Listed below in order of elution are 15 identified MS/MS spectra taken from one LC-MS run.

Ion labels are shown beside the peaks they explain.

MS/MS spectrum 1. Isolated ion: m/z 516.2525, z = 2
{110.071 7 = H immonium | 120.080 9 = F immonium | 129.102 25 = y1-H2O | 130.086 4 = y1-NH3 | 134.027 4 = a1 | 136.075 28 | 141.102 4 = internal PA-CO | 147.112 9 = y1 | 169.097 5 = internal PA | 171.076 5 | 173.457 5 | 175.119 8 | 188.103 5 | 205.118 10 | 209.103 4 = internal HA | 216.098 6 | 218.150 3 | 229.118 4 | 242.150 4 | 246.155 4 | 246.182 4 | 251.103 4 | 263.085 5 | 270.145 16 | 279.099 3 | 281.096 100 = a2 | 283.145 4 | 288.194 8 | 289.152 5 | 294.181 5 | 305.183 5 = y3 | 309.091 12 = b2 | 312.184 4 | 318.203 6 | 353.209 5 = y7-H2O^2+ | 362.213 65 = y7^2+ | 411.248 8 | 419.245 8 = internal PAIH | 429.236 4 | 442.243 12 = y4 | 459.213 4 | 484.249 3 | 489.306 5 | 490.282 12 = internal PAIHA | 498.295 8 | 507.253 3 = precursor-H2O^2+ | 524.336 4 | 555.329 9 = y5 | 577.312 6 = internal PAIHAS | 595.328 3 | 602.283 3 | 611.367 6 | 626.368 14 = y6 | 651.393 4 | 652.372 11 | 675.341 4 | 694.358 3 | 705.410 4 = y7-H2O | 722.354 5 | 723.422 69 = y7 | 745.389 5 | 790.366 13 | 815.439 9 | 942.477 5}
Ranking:
- C[+58.0055]FPAIHASK, probability 0.90

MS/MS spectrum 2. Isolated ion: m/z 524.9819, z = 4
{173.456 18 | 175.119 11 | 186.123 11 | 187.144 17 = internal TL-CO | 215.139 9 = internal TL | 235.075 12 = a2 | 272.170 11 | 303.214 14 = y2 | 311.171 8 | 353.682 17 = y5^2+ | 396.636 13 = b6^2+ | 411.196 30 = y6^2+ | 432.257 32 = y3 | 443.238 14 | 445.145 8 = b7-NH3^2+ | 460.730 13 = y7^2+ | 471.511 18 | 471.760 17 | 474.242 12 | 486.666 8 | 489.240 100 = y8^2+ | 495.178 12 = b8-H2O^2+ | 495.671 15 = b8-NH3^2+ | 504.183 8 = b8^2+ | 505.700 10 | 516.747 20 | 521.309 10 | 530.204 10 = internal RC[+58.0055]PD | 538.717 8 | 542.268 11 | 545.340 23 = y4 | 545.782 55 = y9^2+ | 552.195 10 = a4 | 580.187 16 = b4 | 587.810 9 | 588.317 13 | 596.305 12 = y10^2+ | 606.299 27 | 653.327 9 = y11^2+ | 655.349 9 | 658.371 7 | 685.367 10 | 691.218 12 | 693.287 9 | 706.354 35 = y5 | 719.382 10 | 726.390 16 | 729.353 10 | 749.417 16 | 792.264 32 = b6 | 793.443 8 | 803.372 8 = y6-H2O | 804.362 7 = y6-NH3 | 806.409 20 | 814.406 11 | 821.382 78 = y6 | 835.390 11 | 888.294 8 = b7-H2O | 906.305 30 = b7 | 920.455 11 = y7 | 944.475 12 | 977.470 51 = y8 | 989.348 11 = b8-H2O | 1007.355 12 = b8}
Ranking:
- TC[+58.0055]RC[+58.0055]PDNTLGVDC[+58.0055]IERK, probability 0.90

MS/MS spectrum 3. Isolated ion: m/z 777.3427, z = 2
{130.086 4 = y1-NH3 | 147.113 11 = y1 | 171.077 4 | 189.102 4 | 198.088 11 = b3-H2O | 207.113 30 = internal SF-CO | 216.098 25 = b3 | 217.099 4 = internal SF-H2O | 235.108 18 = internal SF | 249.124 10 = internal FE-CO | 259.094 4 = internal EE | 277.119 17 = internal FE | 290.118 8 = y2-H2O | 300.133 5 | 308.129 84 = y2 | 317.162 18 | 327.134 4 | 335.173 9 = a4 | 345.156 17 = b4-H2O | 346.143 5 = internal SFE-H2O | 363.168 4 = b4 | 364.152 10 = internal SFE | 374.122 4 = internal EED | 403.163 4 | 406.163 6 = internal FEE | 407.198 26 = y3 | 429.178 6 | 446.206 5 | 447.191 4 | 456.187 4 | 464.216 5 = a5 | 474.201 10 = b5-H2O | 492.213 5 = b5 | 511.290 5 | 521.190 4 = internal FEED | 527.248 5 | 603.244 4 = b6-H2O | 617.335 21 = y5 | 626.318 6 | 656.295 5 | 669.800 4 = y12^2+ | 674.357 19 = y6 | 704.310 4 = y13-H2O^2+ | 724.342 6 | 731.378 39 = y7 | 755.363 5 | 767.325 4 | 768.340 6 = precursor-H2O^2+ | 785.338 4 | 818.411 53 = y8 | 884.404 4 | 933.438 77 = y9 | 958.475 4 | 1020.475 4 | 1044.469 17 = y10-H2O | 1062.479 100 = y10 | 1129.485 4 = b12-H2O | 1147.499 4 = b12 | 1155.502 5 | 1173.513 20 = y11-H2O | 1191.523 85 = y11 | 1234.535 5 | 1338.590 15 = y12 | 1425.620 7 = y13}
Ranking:
- GASFEEDSGGPLVC[+58.0055]K, probability 0.90

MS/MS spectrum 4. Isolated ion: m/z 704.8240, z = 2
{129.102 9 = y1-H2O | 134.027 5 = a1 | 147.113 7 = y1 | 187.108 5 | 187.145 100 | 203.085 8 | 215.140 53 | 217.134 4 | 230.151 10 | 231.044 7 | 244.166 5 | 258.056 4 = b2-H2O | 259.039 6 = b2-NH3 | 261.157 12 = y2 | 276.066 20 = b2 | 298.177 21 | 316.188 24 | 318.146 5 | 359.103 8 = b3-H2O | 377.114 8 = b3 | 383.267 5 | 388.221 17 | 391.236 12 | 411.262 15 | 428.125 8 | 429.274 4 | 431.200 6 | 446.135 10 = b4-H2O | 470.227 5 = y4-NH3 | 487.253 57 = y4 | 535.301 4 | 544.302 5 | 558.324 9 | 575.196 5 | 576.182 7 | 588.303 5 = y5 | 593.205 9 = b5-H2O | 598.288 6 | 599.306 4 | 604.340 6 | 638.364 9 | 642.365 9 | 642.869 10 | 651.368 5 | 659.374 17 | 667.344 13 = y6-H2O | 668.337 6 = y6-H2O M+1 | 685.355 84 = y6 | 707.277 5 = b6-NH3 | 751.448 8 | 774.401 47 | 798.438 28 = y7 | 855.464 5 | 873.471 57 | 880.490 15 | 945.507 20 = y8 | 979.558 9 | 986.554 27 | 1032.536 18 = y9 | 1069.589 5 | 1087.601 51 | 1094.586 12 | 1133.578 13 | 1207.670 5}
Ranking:
- C[+58.0055]NTSFLPTPENK, probability 0.90

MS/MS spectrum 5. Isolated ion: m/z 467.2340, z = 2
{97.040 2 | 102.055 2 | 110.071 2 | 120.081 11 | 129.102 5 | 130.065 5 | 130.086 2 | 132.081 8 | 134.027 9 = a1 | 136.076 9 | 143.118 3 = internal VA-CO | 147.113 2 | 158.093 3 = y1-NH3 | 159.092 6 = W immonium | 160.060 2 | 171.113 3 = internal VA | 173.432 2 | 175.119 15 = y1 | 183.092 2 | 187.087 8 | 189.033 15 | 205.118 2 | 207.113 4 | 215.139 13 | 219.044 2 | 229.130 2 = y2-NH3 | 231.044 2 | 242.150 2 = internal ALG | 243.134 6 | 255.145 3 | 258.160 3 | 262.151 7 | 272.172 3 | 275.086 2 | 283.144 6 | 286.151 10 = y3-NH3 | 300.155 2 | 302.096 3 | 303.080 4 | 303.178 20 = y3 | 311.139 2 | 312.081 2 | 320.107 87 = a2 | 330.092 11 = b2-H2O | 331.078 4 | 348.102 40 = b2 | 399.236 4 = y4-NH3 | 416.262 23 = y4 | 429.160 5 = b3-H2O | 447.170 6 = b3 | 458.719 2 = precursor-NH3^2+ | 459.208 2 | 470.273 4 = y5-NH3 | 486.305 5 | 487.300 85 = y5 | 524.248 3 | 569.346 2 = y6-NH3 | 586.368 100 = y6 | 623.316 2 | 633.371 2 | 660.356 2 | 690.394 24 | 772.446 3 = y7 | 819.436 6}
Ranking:
- C[+58.0055]WVALGAR, probability 0.90
Probably mixed in: LEGFTLPR, 2+, precursor 466.76. Ions: 243.134 b2, 272.172 y2, 300.155 b3, 486.305 y4, 633.371 y5, 690.394 y6, 819.436 y7

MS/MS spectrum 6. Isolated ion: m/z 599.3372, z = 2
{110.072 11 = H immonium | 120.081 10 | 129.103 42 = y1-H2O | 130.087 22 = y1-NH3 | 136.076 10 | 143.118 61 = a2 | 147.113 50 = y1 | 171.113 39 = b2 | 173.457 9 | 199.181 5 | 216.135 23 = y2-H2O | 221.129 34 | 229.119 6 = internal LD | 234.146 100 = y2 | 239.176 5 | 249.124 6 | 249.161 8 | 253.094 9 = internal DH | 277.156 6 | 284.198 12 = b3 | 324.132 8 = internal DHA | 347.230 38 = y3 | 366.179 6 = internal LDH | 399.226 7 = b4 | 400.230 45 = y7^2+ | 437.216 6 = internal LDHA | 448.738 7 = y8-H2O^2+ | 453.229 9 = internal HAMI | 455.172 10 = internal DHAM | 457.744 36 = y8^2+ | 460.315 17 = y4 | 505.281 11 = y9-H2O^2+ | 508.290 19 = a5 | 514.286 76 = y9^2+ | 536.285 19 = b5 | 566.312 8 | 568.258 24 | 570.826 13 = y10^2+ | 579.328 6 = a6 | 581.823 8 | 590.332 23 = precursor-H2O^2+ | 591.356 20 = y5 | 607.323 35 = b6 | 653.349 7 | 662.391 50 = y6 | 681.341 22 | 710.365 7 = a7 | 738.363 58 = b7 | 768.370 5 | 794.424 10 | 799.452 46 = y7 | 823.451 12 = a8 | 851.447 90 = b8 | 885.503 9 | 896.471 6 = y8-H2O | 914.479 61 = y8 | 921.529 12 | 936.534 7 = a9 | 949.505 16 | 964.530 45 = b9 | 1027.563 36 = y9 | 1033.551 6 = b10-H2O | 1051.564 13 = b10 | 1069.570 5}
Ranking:
- GLLDHAMILSK, probability 0.99
Formula: C53H92N14O15S
Monoisotopic mass: 1196.6587 Da
Precursor error: +0.9 ppm

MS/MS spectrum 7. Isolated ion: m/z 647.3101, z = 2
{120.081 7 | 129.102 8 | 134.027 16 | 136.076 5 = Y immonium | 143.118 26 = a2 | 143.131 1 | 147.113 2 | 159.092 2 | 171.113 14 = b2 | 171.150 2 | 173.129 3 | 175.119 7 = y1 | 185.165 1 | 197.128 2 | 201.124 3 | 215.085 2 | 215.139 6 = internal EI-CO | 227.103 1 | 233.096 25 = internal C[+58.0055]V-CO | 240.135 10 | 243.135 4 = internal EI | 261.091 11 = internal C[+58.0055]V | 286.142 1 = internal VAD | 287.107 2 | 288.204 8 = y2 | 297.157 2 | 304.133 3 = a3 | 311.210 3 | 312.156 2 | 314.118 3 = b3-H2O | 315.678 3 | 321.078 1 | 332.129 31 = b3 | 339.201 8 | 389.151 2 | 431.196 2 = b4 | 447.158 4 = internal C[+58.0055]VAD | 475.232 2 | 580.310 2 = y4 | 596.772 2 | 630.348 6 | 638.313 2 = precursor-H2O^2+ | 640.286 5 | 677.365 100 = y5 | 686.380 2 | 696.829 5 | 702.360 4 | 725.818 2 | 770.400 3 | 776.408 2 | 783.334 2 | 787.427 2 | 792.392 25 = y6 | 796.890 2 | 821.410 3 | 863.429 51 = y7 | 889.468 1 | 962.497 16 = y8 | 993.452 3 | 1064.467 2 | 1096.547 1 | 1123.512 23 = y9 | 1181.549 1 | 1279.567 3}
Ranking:
- GIC[+58.0055]VADPYEIR, probability 0.90

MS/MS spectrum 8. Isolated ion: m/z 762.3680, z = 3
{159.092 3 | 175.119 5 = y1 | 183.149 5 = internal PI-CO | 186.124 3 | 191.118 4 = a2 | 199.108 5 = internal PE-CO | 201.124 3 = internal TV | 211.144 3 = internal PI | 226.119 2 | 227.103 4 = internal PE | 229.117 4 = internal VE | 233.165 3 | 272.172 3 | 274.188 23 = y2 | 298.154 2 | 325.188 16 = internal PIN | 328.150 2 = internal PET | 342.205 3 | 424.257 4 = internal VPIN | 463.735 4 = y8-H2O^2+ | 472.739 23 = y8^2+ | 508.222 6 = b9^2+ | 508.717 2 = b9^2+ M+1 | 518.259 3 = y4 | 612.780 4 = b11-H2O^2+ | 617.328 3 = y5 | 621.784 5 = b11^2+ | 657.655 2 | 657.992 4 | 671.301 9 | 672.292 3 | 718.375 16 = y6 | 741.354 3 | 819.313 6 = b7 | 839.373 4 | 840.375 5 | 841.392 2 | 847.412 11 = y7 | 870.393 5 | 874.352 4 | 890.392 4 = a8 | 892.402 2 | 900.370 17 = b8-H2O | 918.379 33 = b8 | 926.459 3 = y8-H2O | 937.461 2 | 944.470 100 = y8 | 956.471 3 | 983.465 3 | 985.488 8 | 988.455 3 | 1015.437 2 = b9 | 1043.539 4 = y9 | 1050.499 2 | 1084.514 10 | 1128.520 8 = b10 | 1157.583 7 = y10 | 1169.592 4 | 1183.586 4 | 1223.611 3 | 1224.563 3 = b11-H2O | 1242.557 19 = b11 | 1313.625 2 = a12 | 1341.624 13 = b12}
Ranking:
- AFNSC[+58.0055]HTVPINVPETVEDVR, probability 0.90

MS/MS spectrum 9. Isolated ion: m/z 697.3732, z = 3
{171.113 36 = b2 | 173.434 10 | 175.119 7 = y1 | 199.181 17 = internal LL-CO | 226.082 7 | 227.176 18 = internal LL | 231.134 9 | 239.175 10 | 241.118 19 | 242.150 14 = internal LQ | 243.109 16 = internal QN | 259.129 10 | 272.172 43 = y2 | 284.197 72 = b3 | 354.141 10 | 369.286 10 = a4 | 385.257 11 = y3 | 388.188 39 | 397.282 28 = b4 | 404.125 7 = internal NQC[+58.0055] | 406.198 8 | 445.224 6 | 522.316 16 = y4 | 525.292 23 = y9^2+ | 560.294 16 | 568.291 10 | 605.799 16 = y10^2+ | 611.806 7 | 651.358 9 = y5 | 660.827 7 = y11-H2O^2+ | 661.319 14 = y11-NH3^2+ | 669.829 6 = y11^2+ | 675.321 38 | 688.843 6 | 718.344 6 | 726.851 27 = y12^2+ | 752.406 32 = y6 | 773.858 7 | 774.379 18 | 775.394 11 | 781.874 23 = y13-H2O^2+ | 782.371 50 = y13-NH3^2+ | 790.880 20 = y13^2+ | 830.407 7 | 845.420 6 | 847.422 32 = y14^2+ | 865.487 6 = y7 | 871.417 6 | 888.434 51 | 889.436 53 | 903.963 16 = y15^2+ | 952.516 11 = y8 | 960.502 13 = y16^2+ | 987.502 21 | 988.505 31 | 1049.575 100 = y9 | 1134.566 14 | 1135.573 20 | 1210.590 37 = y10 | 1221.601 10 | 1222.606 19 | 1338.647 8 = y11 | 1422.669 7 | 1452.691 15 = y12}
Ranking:
- AVLLLQNQC[+58.0055]PSITEHIPR, probability 0.90

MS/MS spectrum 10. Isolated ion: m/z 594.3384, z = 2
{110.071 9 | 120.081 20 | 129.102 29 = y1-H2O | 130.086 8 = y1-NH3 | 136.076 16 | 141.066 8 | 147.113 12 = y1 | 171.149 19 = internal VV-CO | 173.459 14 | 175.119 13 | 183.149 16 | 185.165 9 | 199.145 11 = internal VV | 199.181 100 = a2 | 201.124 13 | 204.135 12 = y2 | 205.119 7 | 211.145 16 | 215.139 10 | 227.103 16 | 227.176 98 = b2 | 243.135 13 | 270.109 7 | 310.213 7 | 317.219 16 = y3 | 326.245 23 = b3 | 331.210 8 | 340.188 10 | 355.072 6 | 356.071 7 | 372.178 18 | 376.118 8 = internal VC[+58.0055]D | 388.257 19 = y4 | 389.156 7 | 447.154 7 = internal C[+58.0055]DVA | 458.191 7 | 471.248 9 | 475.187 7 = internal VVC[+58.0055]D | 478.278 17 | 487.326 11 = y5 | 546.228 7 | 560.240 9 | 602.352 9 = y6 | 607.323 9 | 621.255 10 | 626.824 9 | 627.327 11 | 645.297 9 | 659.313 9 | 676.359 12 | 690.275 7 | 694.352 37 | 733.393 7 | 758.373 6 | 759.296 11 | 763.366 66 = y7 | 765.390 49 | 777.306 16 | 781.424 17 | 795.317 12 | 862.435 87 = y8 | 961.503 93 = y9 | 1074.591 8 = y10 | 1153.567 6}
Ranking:
- LLVVC[+58.0055]DVALGK, probability 0.90

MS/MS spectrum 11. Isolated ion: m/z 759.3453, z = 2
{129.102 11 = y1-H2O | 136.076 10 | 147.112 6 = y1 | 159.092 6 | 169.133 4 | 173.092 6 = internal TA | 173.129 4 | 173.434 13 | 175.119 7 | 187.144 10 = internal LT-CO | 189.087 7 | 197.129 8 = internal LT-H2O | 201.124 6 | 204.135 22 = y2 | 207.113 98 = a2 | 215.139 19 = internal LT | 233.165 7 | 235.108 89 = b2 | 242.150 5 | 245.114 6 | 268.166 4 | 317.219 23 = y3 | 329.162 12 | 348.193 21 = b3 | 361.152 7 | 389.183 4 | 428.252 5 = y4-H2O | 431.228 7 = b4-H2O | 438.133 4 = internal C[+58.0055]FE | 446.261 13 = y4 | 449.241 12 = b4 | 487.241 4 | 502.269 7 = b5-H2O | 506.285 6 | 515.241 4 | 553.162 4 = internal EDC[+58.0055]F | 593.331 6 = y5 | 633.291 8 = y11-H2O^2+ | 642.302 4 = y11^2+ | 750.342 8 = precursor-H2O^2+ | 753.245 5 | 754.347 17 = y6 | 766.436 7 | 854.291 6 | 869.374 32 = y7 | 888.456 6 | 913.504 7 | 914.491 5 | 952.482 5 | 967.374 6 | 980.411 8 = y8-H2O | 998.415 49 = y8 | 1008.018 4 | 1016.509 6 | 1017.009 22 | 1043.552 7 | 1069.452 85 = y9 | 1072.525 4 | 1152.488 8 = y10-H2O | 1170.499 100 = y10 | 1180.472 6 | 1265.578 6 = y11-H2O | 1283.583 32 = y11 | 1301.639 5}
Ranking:
- SFLTAEDC[+58.0055]FELGK, probability 0.90

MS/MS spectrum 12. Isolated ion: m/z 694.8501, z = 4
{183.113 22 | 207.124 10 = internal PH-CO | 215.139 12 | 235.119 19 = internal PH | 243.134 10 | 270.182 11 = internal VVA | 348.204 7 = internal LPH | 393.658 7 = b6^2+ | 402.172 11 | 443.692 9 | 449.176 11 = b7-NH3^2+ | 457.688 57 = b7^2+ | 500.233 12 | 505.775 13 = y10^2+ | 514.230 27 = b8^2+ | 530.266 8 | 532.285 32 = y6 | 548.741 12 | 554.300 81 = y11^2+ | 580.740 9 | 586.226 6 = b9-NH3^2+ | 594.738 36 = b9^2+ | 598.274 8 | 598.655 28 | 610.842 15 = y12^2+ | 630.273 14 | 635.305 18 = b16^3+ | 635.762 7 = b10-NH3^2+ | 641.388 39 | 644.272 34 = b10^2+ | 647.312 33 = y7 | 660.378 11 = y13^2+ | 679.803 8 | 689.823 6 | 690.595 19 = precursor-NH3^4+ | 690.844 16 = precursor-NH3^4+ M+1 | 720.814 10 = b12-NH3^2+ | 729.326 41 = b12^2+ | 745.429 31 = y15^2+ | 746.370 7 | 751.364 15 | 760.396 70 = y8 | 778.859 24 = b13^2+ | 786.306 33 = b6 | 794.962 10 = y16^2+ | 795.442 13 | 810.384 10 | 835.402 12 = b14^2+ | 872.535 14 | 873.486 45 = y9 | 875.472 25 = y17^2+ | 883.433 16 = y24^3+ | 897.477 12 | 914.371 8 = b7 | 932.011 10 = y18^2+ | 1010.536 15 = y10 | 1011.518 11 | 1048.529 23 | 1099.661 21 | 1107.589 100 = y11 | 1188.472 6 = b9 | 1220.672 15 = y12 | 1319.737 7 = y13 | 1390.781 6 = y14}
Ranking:
- KTC[+58.0055]EEHQLC[+58.0055]VVAVLPHILDTGAAGR, probability 0.90

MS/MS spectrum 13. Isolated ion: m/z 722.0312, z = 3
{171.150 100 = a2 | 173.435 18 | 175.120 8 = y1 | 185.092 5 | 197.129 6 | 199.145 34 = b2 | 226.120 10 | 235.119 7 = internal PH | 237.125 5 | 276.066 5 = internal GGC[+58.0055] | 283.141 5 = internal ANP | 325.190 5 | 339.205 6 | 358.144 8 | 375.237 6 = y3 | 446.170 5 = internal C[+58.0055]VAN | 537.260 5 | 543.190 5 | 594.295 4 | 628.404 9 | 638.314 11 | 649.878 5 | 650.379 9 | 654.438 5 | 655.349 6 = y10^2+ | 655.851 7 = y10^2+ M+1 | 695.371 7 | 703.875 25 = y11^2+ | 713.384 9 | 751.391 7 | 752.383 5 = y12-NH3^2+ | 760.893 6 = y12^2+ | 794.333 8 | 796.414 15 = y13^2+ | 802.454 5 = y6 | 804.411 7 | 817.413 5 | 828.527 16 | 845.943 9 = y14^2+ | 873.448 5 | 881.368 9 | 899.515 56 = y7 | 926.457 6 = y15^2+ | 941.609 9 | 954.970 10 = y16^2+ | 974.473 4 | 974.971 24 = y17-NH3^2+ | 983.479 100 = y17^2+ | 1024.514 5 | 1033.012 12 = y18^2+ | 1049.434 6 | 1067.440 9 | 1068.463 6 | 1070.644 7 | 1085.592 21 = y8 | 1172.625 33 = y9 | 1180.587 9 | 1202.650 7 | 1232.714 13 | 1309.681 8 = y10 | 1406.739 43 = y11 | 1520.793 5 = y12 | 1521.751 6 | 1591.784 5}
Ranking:
- VVGGC[+58.0055]VANPHSWPWQISLR, probability 0.90

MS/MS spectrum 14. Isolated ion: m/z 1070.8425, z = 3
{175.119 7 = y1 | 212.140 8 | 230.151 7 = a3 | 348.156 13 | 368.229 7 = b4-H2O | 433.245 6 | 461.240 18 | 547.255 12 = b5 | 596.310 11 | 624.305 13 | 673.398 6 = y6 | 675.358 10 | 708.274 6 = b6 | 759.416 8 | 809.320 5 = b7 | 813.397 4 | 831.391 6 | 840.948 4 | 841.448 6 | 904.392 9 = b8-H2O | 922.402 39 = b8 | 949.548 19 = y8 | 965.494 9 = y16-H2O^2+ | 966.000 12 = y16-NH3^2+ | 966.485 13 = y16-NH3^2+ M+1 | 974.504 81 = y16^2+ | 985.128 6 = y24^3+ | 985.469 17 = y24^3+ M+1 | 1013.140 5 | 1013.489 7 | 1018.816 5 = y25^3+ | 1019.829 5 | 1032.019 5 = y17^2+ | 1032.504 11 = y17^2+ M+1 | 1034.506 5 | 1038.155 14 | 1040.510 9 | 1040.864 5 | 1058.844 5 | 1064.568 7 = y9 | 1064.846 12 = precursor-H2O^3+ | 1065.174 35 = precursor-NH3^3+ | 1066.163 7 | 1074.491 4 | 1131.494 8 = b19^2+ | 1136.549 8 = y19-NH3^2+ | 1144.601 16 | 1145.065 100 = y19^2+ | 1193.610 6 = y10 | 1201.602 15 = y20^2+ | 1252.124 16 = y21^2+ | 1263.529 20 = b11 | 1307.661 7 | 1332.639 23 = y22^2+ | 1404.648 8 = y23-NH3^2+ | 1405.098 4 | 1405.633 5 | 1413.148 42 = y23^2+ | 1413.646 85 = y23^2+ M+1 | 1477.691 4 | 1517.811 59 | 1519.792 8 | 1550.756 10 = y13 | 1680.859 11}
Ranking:
- VGTKC[+58.0055]C[+58.0055]TLPEDQRLPC[+58.0055]VEDYLSAILNR, probability 0.90
Probably mixed in: SPYLYPLYGLGELPQGFAR, 2+, precursor 1071.06. Ions: 348.156 b3, 461.240 b4, 624.305 b5, 675.358 y6, 1144.601 y11, 1307.661 y12, 1517.811 y14, 1680.859 y15

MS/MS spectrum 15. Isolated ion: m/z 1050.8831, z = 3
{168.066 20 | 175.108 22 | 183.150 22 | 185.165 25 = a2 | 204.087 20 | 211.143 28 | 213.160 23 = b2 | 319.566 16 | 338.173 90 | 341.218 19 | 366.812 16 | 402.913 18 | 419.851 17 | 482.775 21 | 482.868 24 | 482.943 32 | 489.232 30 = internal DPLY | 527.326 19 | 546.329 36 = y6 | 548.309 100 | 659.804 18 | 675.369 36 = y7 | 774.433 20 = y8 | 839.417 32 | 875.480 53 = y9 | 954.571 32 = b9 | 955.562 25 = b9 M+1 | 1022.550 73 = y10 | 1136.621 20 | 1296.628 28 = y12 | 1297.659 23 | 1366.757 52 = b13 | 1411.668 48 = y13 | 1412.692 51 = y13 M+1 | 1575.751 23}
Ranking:
- LVAEVSLKNPLSDPLYDC[+58.0055]IFTVEGAGLTK, probability 0.90

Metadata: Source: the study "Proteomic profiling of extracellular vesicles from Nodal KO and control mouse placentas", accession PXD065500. Sampled organism(s): Mus musculus. Protein cleavage by trypsin. Instrument for these spectra: Orbitrap Fusion.